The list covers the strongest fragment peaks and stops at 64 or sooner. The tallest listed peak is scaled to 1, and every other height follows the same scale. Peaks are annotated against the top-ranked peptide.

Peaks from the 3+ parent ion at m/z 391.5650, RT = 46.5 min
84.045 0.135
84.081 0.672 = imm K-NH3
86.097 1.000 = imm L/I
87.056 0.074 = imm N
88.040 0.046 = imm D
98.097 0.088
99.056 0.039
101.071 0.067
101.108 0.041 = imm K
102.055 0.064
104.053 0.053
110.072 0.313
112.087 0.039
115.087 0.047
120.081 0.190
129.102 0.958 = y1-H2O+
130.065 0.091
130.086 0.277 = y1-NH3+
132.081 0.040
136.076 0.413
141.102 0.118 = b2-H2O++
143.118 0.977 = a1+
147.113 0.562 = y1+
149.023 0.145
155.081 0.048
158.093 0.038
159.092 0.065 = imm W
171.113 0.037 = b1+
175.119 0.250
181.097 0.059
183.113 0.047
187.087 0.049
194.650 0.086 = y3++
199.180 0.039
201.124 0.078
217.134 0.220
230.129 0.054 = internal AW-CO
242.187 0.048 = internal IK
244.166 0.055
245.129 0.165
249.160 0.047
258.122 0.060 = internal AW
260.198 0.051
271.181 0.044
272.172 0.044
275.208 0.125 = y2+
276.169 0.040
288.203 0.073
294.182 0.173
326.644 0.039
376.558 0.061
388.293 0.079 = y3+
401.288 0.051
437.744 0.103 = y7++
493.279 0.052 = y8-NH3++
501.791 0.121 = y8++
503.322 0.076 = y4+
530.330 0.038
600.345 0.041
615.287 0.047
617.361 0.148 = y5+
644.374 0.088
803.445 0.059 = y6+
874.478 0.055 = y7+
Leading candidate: [+57.0215]-LKAWNDIKK - strong, 90%
Mods: carbamidomethylation on the N-terminus | Elemental formula: C54H89N15O14 | Calculated monoisotopic mass: 1171.6713 Da | Matched intensity: 62% | From protein: Large ribosomal subunit protein uL4 (RPL4, P36578) | Species: Homo sapiens | Neutral mass: 1171.673 Da | Stretches of unproven order: none

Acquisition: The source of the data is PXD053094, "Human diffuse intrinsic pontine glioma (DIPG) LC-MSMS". The sample was prepared from Homo sapiens. Protease: trypsin. For these measurements the instrument was Q Exactive HF and fragmentation was done by HCD.